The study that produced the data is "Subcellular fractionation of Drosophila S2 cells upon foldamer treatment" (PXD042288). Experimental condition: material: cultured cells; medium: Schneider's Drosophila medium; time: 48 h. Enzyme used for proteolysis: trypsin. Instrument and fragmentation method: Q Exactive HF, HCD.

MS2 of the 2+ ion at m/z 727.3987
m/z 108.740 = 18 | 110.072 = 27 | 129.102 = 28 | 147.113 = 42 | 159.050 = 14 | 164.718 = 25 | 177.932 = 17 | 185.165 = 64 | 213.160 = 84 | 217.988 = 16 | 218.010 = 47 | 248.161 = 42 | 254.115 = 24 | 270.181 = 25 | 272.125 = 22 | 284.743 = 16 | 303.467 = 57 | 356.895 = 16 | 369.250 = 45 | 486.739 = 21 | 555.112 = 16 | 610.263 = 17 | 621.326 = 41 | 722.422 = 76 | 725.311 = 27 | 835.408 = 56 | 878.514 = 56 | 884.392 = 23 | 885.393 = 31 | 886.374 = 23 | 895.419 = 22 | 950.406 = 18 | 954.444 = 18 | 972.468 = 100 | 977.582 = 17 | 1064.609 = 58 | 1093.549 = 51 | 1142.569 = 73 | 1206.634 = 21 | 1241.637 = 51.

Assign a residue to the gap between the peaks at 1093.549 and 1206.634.
The difference is 113.085, which corresponds to leucine or isoleucine (L/I), residue mass 113.084.

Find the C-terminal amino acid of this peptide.
It is lysine (K).

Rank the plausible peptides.
VIVGIHTDEEITK
Estimated confidence: very high, 99%

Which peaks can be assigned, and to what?
110.07 → imm(H)
129.10 → y1-H2O+
147.11 → y1+
185.17 → a2+
213.16 → b2+
248.16 → y2+
270.18 → internal IVG
369.25 → b4+
486.74 → y8++
621.33 → y11++
835.41 → y7+
954.44 → y8-H2O+
972.47 → y8+
1093.55 → b10+
1142.57 → y10+
1206.63 → b11+
1241.64 → y11+

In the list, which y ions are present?
y1, y2, y7, y8, y10 and y11.

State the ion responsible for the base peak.
What appears at m/z 972.468 is y8+, namely the last 8 residues (HTDEEITK), charge 1+.

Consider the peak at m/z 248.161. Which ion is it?
The peak at m/z 248.161 is the ion y2+, which here means the last 2 residues (TK), charge 1+.